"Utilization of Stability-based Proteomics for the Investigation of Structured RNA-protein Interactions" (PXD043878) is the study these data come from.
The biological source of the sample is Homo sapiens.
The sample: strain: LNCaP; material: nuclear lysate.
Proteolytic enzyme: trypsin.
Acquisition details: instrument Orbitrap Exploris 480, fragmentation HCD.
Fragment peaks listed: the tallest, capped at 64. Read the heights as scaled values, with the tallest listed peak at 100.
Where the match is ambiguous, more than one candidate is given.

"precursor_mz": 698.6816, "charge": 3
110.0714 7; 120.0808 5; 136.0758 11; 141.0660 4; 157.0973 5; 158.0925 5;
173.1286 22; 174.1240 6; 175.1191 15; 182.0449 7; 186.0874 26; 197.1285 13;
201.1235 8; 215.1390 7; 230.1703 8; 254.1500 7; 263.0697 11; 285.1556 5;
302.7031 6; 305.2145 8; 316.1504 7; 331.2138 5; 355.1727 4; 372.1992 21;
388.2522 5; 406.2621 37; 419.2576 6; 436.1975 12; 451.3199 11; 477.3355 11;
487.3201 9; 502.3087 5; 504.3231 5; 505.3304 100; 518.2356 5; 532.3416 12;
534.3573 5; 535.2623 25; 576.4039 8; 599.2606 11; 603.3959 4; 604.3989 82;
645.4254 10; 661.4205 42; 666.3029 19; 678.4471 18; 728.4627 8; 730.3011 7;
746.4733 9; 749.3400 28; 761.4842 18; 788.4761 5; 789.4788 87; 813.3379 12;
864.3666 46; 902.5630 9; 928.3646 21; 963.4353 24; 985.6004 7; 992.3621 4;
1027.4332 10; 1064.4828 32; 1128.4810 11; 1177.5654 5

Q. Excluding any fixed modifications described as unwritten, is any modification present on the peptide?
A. Yes, the peptide has a TMTpro tag on the N-terminus, oxidation on M10 and oxidation on M15.

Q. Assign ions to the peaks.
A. 136.0758 -> imm. Y | 157.0973 -> internal VG | 158.0925 -> y1-NH3 | 173.1286 -> internal TV-CO | 175.1191 -> y1 | 186.0874 -> internal GQ | 197.1285 -> internal IT-H2O | 201.1235 -> internal TV | 215.1390 -> internal IT | 263.0697 -> internal DM[Oxidation] | 285.1556 -> internal VGQ | 305.2145 -> cleaved tag | 316.1504 -> internal TVD | 372.1992 -> y4-CH4SO | 406.2621 -> b1 | 436.1975 -> y4 | 477.3355 -> a2 | 487.3201 -> b2-H2O | 505.3304 -> b2 | 535.2623 -> y5-CH4SO | 576.4039 -> a3 | 599.2606 -> y5 | 604.3989 -> b3 | 661.4205 -> b4 | 666.3029 -> y6-CH4SO | 730.3011 -> y6 | 761.4842 -> a5 | 789.4788 -> b5 | 813.3379 -> y7-CH4SO | 902.5630 -> b6 | 928.3646 -> y8-CH4SO | 985.6004 -> b7-H2O | 992.3621 -> y8 | 1027.4332 -> y9-CH4SO | 1128.4810 -> y10-CH4SO

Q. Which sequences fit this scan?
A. {"[TMTpro]-TVVGQITVDM[Oxidation]MYGGM[Oxidation]R": "95%", "[TMTpro]-TVVGQITVDMM[Oxidation]YGGM[Oxidation]R": "5%"}

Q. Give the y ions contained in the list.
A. y1, y4, y5, y6 and y8.